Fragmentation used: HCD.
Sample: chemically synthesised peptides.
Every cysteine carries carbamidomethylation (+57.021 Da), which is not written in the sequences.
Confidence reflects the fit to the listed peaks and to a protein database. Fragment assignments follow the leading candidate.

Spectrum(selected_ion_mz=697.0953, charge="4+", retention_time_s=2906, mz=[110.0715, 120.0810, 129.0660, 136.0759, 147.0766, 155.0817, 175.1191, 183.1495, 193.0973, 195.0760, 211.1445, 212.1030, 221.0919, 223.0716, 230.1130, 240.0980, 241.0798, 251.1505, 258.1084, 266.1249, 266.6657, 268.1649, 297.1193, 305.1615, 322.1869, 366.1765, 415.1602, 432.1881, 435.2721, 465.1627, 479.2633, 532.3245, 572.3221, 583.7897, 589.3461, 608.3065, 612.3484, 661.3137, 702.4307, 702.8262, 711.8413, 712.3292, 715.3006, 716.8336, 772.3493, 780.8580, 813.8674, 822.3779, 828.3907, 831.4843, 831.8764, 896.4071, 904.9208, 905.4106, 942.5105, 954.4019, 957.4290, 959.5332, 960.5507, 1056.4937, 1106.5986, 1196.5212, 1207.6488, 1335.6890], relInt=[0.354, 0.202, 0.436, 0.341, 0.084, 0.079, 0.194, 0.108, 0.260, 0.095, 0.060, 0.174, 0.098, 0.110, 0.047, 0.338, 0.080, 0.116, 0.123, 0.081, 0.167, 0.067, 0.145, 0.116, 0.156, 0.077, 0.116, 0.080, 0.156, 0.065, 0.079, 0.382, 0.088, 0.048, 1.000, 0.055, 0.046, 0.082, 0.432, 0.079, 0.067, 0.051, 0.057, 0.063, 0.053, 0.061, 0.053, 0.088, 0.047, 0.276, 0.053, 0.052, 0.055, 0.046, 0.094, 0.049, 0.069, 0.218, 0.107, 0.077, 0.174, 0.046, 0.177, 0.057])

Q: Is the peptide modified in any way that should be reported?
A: No, none to report.

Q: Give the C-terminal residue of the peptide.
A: Arginine, R.

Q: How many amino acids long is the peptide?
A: Residues: 23.

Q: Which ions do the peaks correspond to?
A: 175.1191 y1 +R, 322.1869 y2 +F, 435.2721 y3 +I, 532.3245 y4 +P, 266.6657 y4^2, 589.3461 y5 +G, 702.4307 y6 +L, 959.5332 y8 +QE, 1106.5986 y9 +F, 1207.6488 y10 +T, 258.1084 b2 +EQ, 305.1615 y2-NH3, 572.3221 y5-NH3, 942.5105 y8-NH3, 240.0980 b2-H2O, 241.0798 b2-NH3, 297.1193 b3-H2O, 954.4019 b8-H2O, 1196.5212 b10-H2O, 716.8336 b12-H2O^2, 780.8580 b13-H2O^2, 831.8764 b14-NH3^2, 904.9208 b15-H2O^2, 905.4106 b15-NH3^2, 230.1130 a2, 155.0817 GP internal, 183.1495 PI-CO internal, 193.0973 GY-CO internal, 211.1445 PI internal, 221.0919 GY internal, 251.1505 LH internal, 266.1249 HQ internal, 268.1649 LGP internal, 366.1765 DLH internal, 465.1627 GYED internal, 479.2633 DLHL internal, 110.0715 imm(H), 120.0810 imm(F), 136.0759 imm(Y)

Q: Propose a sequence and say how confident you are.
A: EQGYEDLHLEVHQTFQELGPIFR
Confidence in the match: 0.99
Next best: none close

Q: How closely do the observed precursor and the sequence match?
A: Expected m/z 697.0950; deviation +0.5 ppm.

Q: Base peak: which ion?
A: Ion y5 is the peak at m/z 589.3461: the last 5 residues (GPIFR), charge 1+.